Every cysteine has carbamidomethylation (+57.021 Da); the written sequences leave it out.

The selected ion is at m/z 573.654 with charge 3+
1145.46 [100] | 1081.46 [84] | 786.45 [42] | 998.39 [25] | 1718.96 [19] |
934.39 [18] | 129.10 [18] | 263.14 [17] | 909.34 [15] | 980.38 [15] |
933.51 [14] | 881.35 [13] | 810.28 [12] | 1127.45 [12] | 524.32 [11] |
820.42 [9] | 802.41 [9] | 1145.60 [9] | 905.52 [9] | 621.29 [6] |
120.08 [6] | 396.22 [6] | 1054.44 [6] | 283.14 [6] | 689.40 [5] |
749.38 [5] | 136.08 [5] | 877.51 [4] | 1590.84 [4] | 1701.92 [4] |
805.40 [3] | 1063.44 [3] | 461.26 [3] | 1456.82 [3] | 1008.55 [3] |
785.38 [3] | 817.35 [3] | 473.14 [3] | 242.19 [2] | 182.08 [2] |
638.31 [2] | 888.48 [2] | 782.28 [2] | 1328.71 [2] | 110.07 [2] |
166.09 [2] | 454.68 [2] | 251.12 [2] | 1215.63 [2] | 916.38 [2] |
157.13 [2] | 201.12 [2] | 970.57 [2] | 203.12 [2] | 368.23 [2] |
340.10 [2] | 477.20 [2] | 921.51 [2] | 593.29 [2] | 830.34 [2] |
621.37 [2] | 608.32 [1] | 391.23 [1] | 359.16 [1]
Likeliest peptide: KDDYVKALPGQLKPF
Estimated confidence: 99%
Molecular formula: C81H127N19O22
Theoretical neutral mass: 1717.9403 Da
Share of listed intensity explained: 28%
Bonds covered: 11 of 14
Protein: Glutathione S-transferase P (GSTP1, P09211)
Location: 116-130
Neutral mass: 1717.940 Da
Interpreted peaks:
1145.46 [100] [unknown] | 1081.46 [84] [unknown] | 786.45 [42] [y7+] | 998.39 [25] [unknown] | 1718.96 [19] [unknown] |
934.39 [18] [unknown] | 129.10 [18] [unknown] | 263.14 [17] [y2+] | 909.34 [15] [unknown] | 980.38 [15] [unknown] |
933.51 [14] [b8+] | 881.35 [13] [unknown] | 810.28 [12] [unknown] | 1127.45 [12] [unknown] | 524.32 [11] [int PGQLK] |
820.42 [9] [b7+] | 802.41 [9] [b7-H2O+] | 1145.60 [9] [unknown] | 905.52 [9] [unknown] | 621.29 [6] [b5+] |
120.08 [6] [F immonium] | 396.22 [6] [int LPGQ] | 1054.44 [6] [unknown] | 283.14 [6] [int PGQ] | 689.40 [5] [y6+] |
749.38 [5] [b6+] | 136.08 [5] [Y immonium] | 877.51 [4] [unknown] | 1590.84 [4] [y14+] | 1701.92 [4] [unknown] |
805.40 [3] [unknown] | 1063.44 [3] [unknown] | 461.26 [3] [unknown] | 1456.82 [3] [b13+] | 1008.55 [3] [unknown] |
785.38 [3] [unknown] | 817.35 [3] [unknown] | 473.14 [3] [unknown] | 242.19 [2] [unknown] | 182.08 [2] [unknown] |
638.31 [2] [unknown] | 888.48 [2] [unknown] | 782.28 [2] [unknown] | 1328.71 [2] [b12+] | 110.07 [2] [unknown] |
166.09 [2] [y1+] | 454.68 [2] [unknown] | 251.12 [2] [unknown] | 1215.63 [2] [b11+] | 916.38 [2] [unknown] |
157.13 [2] [unknown] | 201.12 [2] [unknown] | 970.57 [2] [y9+] | 203.12 [2] [unknown] | 368.23 [2] [unknown] |
340.10 [2] [unknown] | 477.20 [2] [unknown] | 921.51 [2] [unknown] | 593.29 [2] [a5+] | 830.34 [2] [unknown] |
621.37 [2] [int PGQLKP] | 608.32 [1] [b11++] | 391.23 [1] [y3+] | 359.16 [1] [b3+]

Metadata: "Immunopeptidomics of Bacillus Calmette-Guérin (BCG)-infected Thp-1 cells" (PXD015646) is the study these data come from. Sample conditions: organism: Homo sapiens infected with Mycobacterium bovis BCG; strain: THP-1; material: macrophage-like cells (PMA-differentiated); treatment: infection with BCG-GFP; extract: HLA class I-bound peptides (W6/32 immunoprecipitation); fraction: pooled odd HPLC fractions. The peptides were measured without protease digestion. The mass spectrometer was Orbitrap Fusion Lumos.